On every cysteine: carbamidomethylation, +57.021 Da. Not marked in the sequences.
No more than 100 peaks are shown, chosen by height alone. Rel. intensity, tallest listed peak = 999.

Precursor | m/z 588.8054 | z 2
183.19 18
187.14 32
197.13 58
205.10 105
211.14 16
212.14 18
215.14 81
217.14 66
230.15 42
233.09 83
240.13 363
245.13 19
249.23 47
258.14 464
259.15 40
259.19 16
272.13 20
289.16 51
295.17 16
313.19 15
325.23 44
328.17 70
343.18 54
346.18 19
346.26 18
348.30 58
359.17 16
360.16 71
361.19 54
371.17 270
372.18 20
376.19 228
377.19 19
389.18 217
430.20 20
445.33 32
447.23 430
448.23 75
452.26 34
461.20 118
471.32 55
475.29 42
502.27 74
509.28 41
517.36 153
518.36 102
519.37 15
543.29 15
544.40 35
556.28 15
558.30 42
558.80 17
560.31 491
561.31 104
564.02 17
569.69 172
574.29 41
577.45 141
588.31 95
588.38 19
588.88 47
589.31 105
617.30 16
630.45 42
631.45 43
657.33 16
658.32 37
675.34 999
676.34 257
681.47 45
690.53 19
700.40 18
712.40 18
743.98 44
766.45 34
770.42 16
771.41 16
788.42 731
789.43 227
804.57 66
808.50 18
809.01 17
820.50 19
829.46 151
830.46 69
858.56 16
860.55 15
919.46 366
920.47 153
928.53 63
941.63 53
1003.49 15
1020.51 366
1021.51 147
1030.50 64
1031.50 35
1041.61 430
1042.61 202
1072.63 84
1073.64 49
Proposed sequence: (carb)-LTMLDIASNR
Confidence in the match: 0.99
Alternatives: -
Mods: carbamylation on the N-terminus | Theoretical neutral mass: 1175.5969 Da | Precursor error: -0.5 ppm | Explained intensity: 67% | Cleavages seen: 8 of 9
Identified fragments: 675.34 y6, 788.42 y7, 560.31 y5, 258.14 b2, 447.23 y4, 919.46 y8, 1020.51 y9, 240.13 b2-18, 371.17 b3-18, 676.34 y6 iso1, 376.19 y3, 789.43 y7 iso1, 389.18 b3, 920.47 y8 iso1, 1021.51 y9 iso1, 461.20 internal TMLD, 205.10 internal TM-28, 561.31 y5 iso1, 233.09 internal TM, 448.23 y4 iso1, 502.27 b4, 360.16 internal MLD, 328.17 internal TML-18, 217.14 internal ML-28, 361.19 a3, 289.16 y2, 230.15 a2, 259.15 b2 iso1, 658.32 y6-17, 430.20 y4-17, 272.13 y2-17, 372.18 b3-18 iso1, 346.18 internal TML, 245.13 internal ML, 377.19 y3 iso1, 617.30 b5, 657.33 y6-18, 359.17 y3-17, 1003.49 y9-17, 543.29 y5-17

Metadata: Sample: Homo sapiens. Experimental condition: strain: BT-474; material: cultured breast cancer cells; extract: full proteome, hydrophilic strong anion exchange fractionation; fraction: 5. The sample was digested using trypsin. The fragmentation method was HCD.